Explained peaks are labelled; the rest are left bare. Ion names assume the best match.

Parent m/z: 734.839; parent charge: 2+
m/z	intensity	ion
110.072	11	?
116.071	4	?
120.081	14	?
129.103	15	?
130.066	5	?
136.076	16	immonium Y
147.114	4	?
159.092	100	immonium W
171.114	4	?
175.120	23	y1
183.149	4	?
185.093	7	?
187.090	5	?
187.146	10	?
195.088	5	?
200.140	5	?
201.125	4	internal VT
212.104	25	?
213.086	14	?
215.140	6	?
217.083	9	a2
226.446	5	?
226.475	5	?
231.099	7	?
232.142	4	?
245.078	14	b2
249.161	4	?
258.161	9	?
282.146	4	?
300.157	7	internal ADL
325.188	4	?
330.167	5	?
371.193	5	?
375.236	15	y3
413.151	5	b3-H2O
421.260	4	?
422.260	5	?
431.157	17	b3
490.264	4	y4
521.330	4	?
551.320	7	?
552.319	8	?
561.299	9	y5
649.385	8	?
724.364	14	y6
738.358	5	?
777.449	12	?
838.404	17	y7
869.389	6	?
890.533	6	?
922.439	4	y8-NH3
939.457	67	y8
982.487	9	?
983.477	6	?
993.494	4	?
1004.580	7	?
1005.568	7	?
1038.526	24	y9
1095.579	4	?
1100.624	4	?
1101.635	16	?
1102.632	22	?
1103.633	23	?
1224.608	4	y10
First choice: DEWVTNYADLSR [0.99]
Monoisotopic mass: 1467.6630 Da
Matched intensity: 50%
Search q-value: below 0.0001
Observed mass: 1467.663 Da

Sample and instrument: Enzymatic digestion was performed using trypsin. Fragmentation used: HCD.